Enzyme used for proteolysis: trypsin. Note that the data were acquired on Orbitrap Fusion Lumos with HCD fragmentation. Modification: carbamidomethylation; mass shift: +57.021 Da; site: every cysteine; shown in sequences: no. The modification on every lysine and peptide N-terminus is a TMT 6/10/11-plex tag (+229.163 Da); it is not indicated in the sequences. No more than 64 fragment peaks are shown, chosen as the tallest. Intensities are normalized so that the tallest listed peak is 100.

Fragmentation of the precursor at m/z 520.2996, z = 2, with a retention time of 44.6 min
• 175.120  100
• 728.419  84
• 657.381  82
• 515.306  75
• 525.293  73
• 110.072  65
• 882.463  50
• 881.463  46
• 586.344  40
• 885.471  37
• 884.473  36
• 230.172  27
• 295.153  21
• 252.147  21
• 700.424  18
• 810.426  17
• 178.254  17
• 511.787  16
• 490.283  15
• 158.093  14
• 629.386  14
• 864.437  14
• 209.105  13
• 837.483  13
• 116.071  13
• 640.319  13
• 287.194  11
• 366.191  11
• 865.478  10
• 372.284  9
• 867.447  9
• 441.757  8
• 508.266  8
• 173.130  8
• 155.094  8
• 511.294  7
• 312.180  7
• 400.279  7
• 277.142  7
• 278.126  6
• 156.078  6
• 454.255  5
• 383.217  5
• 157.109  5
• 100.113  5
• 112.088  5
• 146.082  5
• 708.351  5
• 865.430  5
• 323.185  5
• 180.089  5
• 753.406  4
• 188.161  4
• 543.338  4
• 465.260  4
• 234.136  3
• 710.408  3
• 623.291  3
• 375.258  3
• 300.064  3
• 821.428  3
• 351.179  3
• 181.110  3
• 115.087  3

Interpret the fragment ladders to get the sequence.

Precursor m/z 520.2996 at 2+ works out to 1038.585 Da neutral mass.

y series from the C-terminal end, starting value H2O + H+ (19.018):
y1 175.120: +156.102 = R
y2 312.180: +137.060 = H
y3 383.217: +71.037 = A
y4 454.255: +71.038 = A
y5 525.293: +71.038 = A
y6 640.319: +115.026 = D
y7 753.406: +113.087 = L/I
Step from the last y ion to MH+: 286.19 = G with the terminal +229.16

b ladder, read from the N-terminal end, beginning with a proton (1.007):
b1 287.194: +286.187 = G with the terminal +229.16
b2 400.279: +113.085 = L/I
b3 515.306: +115.027 = D
b4 586.344: +71.038 = A
b5 657.381: +71.037 = A
b6 728.419: +71.038 = A
b7 865.478: +137.059 = H
MH+ minus water minus the last b ion: 156.10 = R

The peptide comes out as GIDAAAHR, calculated mass 1038.577 Da. The masses do not tell L from I, so that choice is not read from the ladders.

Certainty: firm, 99%
Peak annotations: imm(H) = 110.072; imm(R-17) = 112.088; y1-18 = 157.109; y1-17 = 158.093; y1 = 175.120; int AH-28 = 181.110; int AH = 209.105; tag ion = 230.172; b1 = 287.194; y2-17 = 295.153; y2 = 312.180; int AAAH = 351.179; y3-17 = 366.191; a2 = 372.284; y3 = 383.217; b2 = 400.279; y4 = 454.255; y5-17 = 508.266; p-18^2 = 511.294; p-17^2 = 511.787; b3 = 515.306; y5 = 525.293; b4 = 586.344; y6-17 = 623.291; a5 = 629.386; y6 = 640.319; b5 = 657.381; a6 = 700.424; b6-18 = 710.408; b6 = 728.419; y7 = 753.406; a7 = 837.483; b7 = 865.478